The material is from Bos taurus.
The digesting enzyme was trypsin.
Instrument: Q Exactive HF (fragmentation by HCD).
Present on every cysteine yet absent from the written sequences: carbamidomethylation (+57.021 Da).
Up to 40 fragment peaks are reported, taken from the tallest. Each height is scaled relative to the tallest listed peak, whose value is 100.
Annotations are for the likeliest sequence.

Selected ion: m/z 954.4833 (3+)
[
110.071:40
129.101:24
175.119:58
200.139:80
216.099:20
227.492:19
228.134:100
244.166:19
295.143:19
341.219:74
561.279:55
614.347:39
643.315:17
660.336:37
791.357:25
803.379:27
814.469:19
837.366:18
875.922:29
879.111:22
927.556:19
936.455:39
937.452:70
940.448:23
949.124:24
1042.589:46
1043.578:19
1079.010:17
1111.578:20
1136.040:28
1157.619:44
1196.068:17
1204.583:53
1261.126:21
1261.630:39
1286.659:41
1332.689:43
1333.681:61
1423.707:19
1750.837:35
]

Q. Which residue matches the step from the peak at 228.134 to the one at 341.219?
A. The two peaks differ by 113.085; this matches leucine or isoleucine (L/I), residue mass 113.084.

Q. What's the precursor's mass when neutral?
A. The calculation (m/z − 1.00728) × 3 returns 2860.428 Da.

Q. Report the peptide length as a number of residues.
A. 24 amino acid residues.

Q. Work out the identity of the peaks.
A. 110.07 -> H immonium | 175.12 -> y_1 | 200.14 -> a_2 | 228.13 -> b_2 | 341.22 -> b_3 | 660.34 -> b_11-H2O^2+ | 814.47 -> y_7 | 875.92 -> y_15^2+ | 927.56 -> y_8 | 1042.59 -> y_9 | 1111.58 -> b_9 | 1136.04 -> y_19^2+ | 1157.62 -> y_10 | 1196.07 -> y_20-NH3^2+ | 1204.58 -> y_20^2+ | 1261.13 -> y_21^2+ | 1261.63 -> y_21^2+ M+1 | 1286.66 -> y_11 | 1423.71 -> y_12 | 1750.84 -> y_15

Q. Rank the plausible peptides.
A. NILIHDNYKPETHEN(+0.98)DIALVQLDR, probability 98%